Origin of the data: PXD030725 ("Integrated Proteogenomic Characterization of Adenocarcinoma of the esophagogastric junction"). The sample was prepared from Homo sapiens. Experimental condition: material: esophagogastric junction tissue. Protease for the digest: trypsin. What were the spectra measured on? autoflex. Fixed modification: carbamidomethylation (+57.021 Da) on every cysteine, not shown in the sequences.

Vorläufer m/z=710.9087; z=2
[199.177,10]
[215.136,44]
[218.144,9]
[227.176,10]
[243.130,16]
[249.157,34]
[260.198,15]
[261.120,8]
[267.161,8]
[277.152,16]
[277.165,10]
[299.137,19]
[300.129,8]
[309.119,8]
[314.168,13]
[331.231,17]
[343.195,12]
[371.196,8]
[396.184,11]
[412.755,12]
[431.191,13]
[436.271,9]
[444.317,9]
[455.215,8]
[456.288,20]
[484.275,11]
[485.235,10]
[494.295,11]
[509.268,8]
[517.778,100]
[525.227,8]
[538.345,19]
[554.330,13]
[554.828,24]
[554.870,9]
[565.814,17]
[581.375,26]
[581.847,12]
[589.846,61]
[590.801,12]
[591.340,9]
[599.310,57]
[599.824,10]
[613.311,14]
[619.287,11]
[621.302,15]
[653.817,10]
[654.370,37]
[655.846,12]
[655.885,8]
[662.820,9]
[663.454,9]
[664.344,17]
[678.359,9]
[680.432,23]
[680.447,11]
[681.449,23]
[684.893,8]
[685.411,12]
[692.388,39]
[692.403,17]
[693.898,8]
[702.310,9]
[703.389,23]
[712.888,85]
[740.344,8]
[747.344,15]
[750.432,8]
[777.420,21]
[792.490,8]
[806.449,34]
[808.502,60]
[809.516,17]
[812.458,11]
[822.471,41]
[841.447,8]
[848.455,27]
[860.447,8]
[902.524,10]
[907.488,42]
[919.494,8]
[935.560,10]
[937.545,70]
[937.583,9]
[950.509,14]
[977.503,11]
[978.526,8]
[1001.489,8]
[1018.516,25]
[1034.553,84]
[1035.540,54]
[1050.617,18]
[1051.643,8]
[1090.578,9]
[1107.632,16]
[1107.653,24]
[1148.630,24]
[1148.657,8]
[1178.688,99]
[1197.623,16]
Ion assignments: y11+ 1178.688; y8+ 937.545; y11++ 589.846; y7+ 808.502; a2+ 215.136; y12++ 654.370; y5+ 581.375; y10+ 1107.653; y9+ 1050.617; y3+ 331.231; b2+ 243.130; y2+ 260.198; b6+ 613.311; b3+ 314.168; y10++ 554.330; a4+ 343.195; b9+ 977.503; b5+ 484.275; y6+ 680.447; y4+ 444.317; b10+ 1090.578; b4+ 371.196
Best candidate: LEAGLEQVHLALK (near certain, 99%)
Formula: C64H109N17O19 | Calculated mass: 1419.8086 Da | Precursor error: -4.0 ppm | Explained intensity: 30% | Backbone bonds with an ion: 11 of 12 | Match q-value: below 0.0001